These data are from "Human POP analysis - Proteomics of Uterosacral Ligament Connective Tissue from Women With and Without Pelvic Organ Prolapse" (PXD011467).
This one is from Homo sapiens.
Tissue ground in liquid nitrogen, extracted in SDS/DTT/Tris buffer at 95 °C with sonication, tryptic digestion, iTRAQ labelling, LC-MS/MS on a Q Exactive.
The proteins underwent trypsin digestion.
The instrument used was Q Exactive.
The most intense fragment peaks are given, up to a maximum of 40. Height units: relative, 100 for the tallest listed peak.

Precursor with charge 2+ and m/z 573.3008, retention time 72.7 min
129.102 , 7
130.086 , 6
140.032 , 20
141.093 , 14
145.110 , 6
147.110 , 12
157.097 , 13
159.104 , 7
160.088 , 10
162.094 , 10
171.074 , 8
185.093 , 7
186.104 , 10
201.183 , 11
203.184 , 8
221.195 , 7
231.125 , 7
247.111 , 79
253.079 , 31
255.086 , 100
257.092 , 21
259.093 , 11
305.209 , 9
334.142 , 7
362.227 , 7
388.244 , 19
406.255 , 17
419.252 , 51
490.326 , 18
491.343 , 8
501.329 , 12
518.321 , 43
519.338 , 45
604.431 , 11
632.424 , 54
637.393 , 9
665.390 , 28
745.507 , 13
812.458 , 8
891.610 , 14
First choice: (+304.21)-NVFFSPM [high]
Modifications: an iTRAQ 8-plex tag on the N-terminus
Bond coverage: 5 of 6
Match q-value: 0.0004
Precursor neutral mass: 1144.587 Da
Termini: one end was not made by the enzyme
Residues the ladder does not order: P6-M7
Peak identities:
129.102 , 7 = ?
130.086 , 6 = ?
140.032 , 20 = ?
141.093 , 14 = ?
145.110 , 6 = ?
147.110 , 12 = ?
157.097 , 13 = ?
159.104 , 7 = ?
160.088 , 10 = ?
162.094 , 10 = ?
171.074 , 8 = ?
185.093 , 7 = ?
186.104 , 10 = ?
201.183 , 11 = ?
203.184 , 8 = ?
221.195 , 7 = ?
231.125 , 7 = ?
247.111 , 79 = y2
253.079 , 31 = ?
255.086 , 100 = ?
257.092 , 21 = ?
259.093 , 11 = ?
305.209 , 9 = whole tag
334.142 , 7 = y3
362.227 , 7 = ?
388.244 , 19 = ?
406.255 , 17 = ?
419.252 , 51 = b1
490.326 , 18 = a2
491.343 , 8 = ?
501.329 , 12 = ?
518.321 , 43 = b2
519.338 , 45 = ?
604.431 , 11 = ?
632.424 , 54 = ?
637.393 , 9 = a3
665.390 , 28 = b3
745.507 , 13 = ?
812.458 , 8 = b4
891.610 , 14 = ?